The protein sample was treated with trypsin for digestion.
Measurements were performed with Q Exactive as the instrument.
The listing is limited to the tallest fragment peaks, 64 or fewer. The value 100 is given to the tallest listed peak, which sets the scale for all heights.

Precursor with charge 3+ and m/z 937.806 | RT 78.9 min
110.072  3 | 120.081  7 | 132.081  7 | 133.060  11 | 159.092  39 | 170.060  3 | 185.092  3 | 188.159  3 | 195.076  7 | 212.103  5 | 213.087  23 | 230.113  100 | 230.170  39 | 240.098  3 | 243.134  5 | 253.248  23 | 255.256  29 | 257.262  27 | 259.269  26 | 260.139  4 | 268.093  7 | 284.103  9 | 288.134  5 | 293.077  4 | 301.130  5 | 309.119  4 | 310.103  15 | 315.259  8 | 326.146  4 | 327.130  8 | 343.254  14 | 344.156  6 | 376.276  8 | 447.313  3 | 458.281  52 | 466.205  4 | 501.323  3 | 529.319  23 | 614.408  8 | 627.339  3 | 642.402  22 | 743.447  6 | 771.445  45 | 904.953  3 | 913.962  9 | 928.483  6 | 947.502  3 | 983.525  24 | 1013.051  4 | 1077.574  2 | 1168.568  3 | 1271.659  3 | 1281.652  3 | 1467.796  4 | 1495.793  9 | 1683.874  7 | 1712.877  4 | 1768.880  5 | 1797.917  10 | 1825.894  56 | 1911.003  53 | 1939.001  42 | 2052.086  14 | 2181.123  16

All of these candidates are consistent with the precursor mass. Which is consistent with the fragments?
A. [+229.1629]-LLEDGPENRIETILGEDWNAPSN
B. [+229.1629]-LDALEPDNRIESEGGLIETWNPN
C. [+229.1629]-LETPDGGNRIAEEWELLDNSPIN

The answer is [+229.1629]-LDALEPDNRIESEGGLIETWNPN, option B.

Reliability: 99%
Annotated peaks:
y1	133.06
imm(W)	159.09
y2-H2O	212.10
y2-NH3	213.09
y2	230.11
tag ion	230.17
LE internal	243.13
TW-CO internal	260.14
TW internal	288.13
WN internal	301.13
a1	315.26
y3-H2O	326.15
y3-NH3	327.13
b1	343.25
y3	344.16
b2	458.28
a3	501.32
b3	529.32
a4	614.41
b9 2+	627.34
b4	642.40
a5	743.45
b5	771.45
b15-NH3 2+	904.95
b7	983.53
y21-H2O 2+	1168.57
a11	1467.80
b11	1495.79
b14	1768.88
a16	1911.00
b16	1939.00
b17	2052.09
b18	2181.12